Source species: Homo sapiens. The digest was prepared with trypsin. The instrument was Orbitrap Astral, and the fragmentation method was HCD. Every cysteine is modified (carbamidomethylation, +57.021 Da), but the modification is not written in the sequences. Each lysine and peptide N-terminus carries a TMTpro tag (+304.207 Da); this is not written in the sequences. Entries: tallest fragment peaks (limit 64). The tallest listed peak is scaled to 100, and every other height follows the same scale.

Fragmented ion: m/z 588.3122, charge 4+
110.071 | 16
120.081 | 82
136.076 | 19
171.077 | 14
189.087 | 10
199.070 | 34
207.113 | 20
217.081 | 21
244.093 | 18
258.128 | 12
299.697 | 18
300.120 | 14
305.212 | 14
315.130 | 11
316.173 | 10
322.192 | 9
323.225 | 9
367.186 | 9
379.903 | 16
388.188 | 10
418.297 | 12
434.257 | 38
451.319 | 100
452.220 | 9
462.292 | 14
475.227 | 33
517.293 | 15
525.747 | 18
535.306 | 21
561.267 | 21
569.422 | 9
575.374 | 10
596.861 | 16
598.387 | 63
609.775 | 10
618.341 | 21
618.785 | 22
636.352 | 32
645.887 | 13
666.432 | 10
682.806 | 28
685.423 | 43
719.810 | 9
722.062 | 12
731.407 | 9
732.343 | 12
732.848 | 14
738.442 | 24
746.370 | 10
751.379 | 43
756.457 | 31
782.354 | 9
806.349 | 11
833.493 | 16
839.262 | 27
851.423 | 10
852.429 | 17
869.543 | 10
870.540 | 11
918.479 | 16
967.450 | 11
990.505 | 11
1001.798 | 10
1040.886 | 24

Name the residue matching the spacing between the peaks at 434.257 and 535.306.
They sit 101.049 apart, and that matches threonine (T) (residue mass 101.048).

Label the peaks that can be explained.
imm(F): 120.081
internal TD-CO: 189.087
internal TD-H2O: 199.070
internal TD: 217.081
internal DQ: 244.093
y2²⁺: 299.697
intact tag: 305.212
internal ADQ: 315.130
b1: 434.257
y1: 451.319
b2-H2O: 517.293
b2: 535.306
y2: 598.387
b3-H2O: 618.341
b3: 636.352
y3: 685.423
y4-H2O: 738.442
b4: 751.379
y4: 756.457
b5: 852.429
y5: 869.543
y5+i: 870.540
b6: 967.450

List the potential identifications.
ETTDTDTADQVIASFK - very strong

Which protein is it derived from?
Alpha-actinin-4 (ACTN4, O43707), residues 838 to 853.

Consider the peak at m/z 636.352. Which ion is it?
The peak at m/z 636.352 is b3: the first 3 residues (ETT), charge 1+.